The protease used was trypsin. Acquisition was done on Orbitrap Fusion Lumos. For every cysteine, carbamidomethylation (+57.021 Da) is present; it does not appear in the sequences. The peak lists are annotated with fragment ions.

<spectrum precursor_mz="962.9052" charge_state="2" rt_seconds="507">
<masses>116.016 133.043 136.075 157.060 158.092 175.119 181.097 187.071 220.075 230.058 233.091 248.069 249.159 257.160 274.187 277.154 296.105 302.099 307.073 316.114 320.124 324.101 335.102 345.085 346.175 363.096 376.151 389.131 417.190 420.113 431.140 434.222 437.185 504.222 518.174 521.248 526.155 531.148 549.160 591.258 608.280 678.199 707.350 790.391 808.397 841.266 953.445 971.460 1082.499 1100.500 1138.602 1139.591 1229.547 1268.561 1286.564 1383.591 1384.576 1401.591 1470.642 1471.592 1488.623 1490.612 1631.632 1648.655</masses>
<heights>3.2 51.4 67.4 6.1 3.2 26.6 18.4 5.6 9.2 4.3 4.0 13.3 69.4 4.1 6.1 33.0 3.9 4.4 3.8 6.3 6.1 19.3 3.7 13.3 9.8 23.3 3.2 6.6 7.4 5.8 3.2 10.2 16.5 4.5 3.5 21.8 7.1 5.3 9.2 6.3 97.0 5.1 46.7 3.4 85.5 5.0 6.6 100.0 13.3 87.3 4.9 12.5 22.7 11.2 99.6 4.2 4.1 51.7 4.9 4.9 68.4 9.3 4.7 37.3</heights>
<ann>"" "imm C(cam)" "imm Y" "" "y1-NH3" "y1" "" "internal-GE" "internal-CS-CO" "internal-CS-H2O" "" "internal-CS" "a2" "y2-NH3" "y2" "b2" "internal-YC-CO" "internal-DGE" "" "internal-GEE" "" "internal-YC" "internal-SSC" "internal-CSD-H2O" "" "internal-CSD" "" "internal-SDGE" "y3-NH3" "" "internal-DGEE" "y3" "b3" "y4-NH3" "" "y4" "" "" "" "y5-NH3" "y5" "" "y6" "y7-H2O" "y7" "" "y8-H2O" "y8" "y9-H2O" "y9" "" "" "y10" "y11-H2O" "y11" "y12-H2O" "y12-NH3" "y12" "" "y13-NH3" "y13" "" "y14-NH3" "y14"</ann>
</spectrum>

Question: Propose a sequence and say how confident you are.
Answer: IYCSDGEEYTVSSCVR (confidence 0.99)

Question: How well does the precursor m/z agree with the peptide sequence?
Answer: With a calculated m/z of 962.9062, the error comes to -1.1 ppm.

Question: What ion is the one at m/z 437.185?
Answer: Identity of m/z 437.185: b3 - the first 3 residues (IYC), charge 1+.

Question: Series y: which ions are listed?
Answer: y1, y2, y3, y4, y5, y6, y7, y8, y9, y10, y11, y12, y13 and y14.

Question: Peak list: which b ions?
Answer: b2 and b3.